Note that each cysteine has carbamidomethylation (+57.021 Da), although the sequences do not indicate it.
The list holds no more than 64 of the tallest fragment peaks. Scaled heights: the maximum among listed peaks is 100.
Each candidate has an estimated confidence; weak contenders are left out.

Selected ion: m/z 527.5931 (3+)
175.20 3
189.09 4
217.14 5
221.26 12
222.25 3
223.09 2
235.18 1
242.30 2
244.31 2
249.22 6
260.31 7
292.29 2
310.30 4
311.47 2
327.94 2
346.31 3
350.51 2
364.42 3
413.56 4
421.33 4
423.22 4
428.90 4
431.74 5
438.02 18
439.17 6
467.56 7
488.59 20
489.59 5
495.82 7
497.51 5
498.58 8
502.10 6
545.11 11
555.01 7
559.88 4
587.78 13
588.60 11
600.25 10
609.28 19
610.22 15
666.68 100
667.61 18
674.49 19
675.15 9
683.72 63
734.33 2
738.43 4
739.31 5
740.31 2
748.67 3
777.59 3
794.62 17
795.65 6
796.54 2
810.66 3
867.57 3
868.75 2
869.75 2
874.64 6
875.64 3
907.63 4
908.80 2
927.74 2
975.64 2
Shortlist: {"TFDQLTPEESKER via the M+1 peak": "high", "FTDDNILRSQSER": "very low"}
Modifications: none | Precursor neutral mass: 1579.757 Da (M+1 peak)
Marked peaks (first sequence): 666.68: y11²⁺, 488.59: y8²⁺, 609.28: y10²⁺, 438.02: y7²⁺, 221.26: a2, 545.11: y9²⁺, 600.25: y10-NH3²⁺ or y10-H2O²⁺, 249.22: b2, 175.20: y1

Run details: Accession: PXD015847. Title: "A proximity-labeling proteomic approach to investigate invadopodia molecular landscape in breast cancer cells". The material is from Homo sapiens. The sample: strain: MDA-MB-231; material: cells; extract: avidin pulldown of biotinylated proteins. Proteolytic enzyme: trypsin. Mass spectrometer used: LTQ Orbitrap Velos. MS2 resolution: low (0.5 m/z tolerance).